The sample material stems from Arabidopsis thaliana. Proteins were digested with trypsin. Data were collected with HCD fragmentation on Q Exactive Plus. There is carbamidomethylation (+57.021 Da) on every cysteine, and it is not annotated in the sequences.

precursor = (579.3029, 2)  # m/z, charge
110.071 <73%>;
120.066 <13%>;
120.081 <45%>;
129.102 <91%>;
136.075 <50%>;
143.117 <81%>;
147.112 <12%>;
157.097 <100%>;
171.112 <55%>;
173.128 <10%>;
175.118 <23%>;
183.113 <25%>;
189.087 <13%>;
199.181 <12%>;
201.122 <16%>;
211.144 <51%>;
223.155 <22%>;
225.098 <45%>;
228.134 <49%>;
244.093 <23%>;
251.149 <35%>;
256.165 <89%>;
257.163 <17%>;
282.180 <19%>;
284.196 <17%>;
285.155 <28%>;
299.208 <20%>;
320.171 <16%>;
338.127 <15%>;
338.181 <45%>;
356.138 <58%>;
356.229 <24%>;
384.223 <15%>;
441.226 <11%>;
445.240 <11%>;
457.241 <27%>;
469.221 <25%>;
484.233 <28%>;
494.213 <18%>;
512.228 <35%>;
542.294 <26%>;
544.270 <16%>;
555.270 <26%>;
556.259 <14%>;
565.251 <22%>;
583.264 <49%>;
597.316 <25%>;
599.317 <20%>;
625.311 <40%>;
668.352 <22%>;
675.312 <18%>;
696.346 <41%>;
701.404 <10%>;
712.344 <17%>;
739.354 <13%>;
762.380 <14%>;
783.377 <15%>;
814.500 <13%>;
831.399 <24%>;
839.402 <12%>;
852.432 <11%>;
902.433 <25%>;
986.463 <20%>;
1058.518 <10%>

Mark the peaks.
157.10 [b2], 129.10 [a2], 256.17 [b3], 110.07 [H immonium], 356.14 [MSH internal], 228.13 [GVA internal], 338.18 [SHI internal], 285.16 [GVAG internal], 457.24 [y4], 469.22 [MSHI internal], 902.43 [y9], 356.23 [a5], 831.40 [y8], 675.31 [y6], 544.27 [y5], 320.17 [SHI-H2O internal], 384.22 [b5], 338.13 [MSH-H2O internal], 120.07 [y1], 189.09 [y2-H2O], 1058.52 [y11]

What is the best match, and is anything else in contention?
VGVAGVMSHIST
Chance of being right: 0.99

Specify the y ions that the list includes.
y1, y4, y5, y6, y8, y9 and y11.